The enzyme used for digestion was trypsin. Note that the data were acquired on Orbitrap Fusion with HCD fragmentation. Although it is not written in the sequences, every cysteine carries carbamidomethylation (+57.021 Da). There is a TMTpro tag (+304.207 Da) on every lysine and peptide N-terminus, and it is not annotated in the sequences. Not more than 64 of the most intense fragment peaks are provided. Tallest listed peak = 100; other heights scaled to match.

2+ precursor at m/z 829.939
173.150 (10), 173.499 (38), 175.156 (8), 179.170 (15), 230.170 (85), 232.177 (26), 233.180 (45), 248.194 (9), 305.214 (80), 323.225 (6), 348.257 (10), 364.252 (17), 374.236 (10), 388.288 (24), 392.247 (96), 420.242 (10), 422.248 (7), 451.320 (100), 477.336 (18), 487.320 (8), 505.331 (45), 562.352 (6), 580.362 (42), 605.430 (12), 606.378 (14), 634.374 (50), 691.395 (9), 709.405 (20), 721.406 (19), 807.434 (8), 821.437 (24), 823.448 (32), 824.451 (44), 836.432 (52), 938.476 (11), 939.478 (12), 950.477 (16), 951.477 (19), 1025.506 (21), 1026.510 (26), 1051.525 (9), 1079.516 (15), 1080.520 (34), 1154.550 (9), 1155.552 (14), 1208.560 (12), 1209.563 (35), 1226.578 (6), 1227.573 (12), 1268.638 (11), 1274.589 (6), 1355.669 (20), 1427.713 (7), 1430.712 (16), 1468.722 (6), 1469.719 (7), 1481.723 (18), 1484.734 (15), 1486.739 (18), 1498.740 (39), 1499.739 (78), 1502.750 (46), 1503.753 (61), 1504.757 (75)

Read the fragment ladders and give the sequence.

Taking the precursor at m/z 829.939 with its charge of 2+, we get a neutral mass of 1657.863 Da.

y ladder from the C-terminus, baseline water + proton = 19.018:
y1 451.320: +432.302 = K(+304.21)
y2 580.362: +129.042 = E
y3 709.405: +129.043 = E
y4 823.448: +114.043 = N
y5 938.476: +115.028 = D
y6 1025.506: +87.030 = S
y7 1154.550: +129.044 = E
Spacing between the final y ion and MH+: 504.32 = a gap consistent with L/I + S, or T + V, after taking off the terminal +304.21

The b series goes from the N-terminus, and its starting value is a proton (1.007):
b1 392.247: +391.240 = S with the terminal +304.21
b2 505.331: +113.084 = L/I
b3 634.374: +129.043 = E
b4 721.406: +87.032 = S
b5 836.432: +115.026 = D
b6 950.477: +114.045 = N
b7 1079.516: +129.039 = E
b8 1208.560: +129.044 = E
Between the last b ion and the whole peptide (MH+ - H2O): 432.30 = K(+304.21)

Matched to SLESDNEEK, 1657.866 Da calc. The masses do not tell L from I, so that choice is not read from the ladders.

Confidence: 99%
Peak labels: cleaved tag = 305.21, a1+ = 364.25, b1+ = 392.25, y1+ = 451.32, a2+ = 477.34, b2-H2O+ = 487.32, b2+ = 505.33, y2-H2O+ = 562.35, y2+ = 580.36, a3+ = 606.38, b3+ = 634.37, y3-H2O+ = 691.40, y3+ = 709.41, b4+ = 721.41, y4+ = 823.45, b5+ = 836.43, y5+ = 938.48, y5+ 13C = 939.48, b6+ = 950.48, y6+ = 1025.51, y6+ 13C = 1026.51, a7+ = 1051.53, b7+ = 1079.52, y7+ = 1154.55, b8+ = 1208.56